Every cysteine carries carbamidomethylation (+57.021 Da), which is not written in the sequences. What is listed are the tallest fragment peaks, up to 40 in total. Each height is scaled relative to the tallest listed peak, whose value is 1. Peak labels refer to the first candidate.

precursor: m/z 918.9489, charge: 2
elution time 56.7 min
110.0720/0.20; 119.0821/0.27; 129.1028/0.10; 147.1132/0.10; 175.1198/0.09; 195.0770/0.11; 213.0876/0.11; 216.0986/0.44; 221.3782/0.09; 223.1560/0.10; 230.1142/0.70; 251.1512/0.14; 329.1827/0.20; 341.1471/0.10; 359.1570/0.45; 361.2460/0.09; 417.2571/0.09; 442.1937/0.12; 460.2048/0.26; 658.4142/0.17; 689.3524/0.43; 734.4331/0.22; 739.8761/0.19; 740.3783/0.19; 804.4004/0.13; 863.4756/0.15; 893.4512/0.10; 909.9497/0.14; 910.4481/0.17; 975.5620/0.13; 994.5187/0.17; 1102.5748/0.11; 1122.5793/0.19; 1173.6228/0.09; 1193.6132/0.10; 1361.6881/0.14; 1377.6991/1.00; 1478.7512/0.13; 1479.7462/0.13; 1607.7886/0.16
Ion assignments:
y1 +K: 147.11
y3 +NR: 417.26
y6 +GFL: 734.43
y7 +E: 863.48
y8 +M: 994.52
y9 +Q: 1122.58
y10 +A: 1193.61
y12 +PS: 1377.70
y12(2+): 689.35
y13 +T: 1478.75
y13(2+): 739.88
y14 +E: 1607.79
y14(2+): 804.40
b2 +TQ: 230.11
b3 +E: 359.16
b4 +T: 460.20
y1-H2O: 129.10
b2-NH3: 213.09
b3-H2O: 341.15
b4-H2O: 442.19
p-H2O(2+): 909.95
y13(2+) M+1: 740.38
p-H2O(2+) M+1: 910.45
y13 M+1: 1479.75
Peptide candidates:
1. TQETPSAQMEGFLNRK, 99%
Molecular formula: C77H125N23O27S
Calculated monoisotopic mass: 1835.8836 Da
Error: -0.2 ppm
Intensity explained: 69%
Organism: Homo sapiens
Residues whose order the peaks leave open: T1-Q2, P5-S6, G11-L13, N14-R15

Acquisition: The material is from Homo sapiens. Sample conditions: material: kidney tissue; method: LC-MS/MS, Q Exactive HF. Digest: trypsin. Fragmentation method: HCD.